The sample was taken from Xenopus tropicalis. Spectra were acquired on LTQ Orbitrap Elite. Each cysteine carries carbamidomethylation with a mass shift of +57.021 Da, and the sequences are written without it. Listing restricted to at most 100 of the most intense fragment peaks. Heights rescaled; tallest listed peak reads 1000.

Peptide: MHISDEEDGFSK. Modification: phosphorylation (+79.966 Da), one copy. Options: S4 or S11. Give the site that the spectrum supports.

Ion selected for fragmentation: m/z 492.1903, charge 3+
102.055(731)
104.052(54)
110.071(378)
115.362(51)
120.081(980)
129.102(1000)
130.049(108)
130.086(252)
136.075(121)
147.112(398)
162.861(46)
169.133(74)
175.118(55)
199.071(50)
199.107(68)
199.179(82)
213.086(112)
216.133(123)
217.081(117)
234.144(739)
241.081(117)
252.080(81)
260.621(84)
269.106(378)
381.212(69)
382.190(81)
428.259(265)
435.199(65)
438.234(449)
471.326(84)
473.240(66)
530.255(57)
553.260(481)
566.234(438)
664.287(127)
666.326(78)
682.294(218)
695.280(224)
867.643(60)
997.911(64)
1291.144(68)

The modification must be on S4, not on S11, to fit y2 at 234.144, y4 at 438.234 and y5 at 553.260. Modification site S4, peptide MHIS(+79.97)DEEDGFSK.

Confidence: almost certain
Peaks accounted for: y1-H2O 129.102 | imm(F) 120.081 | y2 234.144 | imm(E) 102.055 | y5 553.260 | y4 438.234 | b5-H3PO4 566.234 | y1 147.112 | imm(H) 110.071 | b2 269.106 | y1-NH3 130.086 | b6-H3PO4 695.280 | y6-H2O 664.287 | y2-H2O 216.133 | b3 382.190 | y3 381.212 | imm(M) 104.052